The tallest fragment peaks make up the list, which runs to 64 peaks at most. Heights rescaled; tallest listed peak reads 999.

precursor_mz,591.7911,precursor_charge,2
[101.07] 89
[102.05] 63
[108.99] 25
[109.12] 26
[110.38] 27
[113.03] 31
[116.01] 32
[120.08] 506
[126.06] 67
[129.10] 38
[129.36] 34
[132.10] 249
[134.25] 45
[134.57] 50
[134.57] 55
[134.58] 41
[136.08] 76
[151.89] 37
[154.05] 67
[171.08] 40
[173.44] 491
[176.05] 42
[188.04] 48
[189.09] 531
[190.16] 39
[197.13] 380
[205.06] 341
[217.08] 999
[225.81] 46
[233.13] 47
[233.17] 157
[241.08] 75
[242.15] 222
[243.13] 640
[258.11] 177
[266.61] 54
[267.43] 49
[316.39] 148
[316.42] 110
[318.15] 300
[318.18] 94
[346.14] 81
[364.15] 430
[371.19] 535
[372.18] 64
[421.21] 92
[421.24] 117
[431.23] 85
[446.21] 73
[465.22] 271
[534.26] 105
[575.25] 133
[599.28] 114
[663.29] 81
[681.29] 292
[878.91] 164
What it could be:
1. SEFIGM(ox)IQEI | 0.99
Modifications: oxidation on M6
Formula: C52H83N11O18S
Theoretical neutral mass: 1181.5638 Da
Error: +3.2 ppm
Matched intensity: 68%
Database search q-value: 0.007
Organism: Homo sapiens
Residues the ladder does not order: S1-E2, I4-G5, I7-E9
Ions assigned:
[101.07] 89 immonium Q
[102.05] 63 immonium E
[108.99] 25 ?
[109.12] 26 ?
[110.38] 27 ?
[113.03] 31 ?
[116.01] 32 ?
[120.08] 506 immonium F
[126.06] 67 ?
[129.10] 38 ?
[129.36] 34 ?
[132.10] 249 y1
[134.25] 45 ?
[134.57] 50 ?
[134.57] 55 ?
[134.58] 41 ?
[136.08] 76 ?
[151.89] 37 ?
[154.05] 67 ?
[171.08] 40 ?
[173.44] 491 ?
[176.05] 42 ?
[188.04] 48 ?
[189.09] 531 a2
[190.16] 39 ?
[197.13] 380 ?
[205.06] 341 internal GM(ox)
[217.08] 999 b2
[225.81] 46 ?
[233.13] 47 ?
[233.17] 157 ?
[241.08] 75 ?
[242.15] 222 internal IQ
[243.13] 640 y2-H2O
[258.11] 177 internal QE
[266.61] 54 ?
[267.43] 49 ?
[316.39] 148 ?
[316.42] 110 ?
[318.15] 300 internal IGM(ox)
[318.18] 94 internal FIG
[346.14] 81 b3-H2O
[364.15] 430 b3
[371.19] 535 y3-H2O
[372.18] 64 y3-NH3
[421.21] 92 ?
[421.24] 117 ?
[431.23] 85 internal IGM(ox)I
[446.21] 73 internal GM(ox)IQ
[465.22] 271 internal FIGM(ox)
[534.26] 105 b5
[575.25] 133 ?
[599.28] 114 ?
[663.29] 81 b6-H2O
[681.29] 292 b6
[878.91] 164 ?

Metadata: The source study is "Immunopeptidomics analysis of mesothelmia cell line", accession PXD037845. Derived from Homo sapiens. The experiment did not involve protease digestion of the sample. Acquisition instrument: Orbitrap Fusion.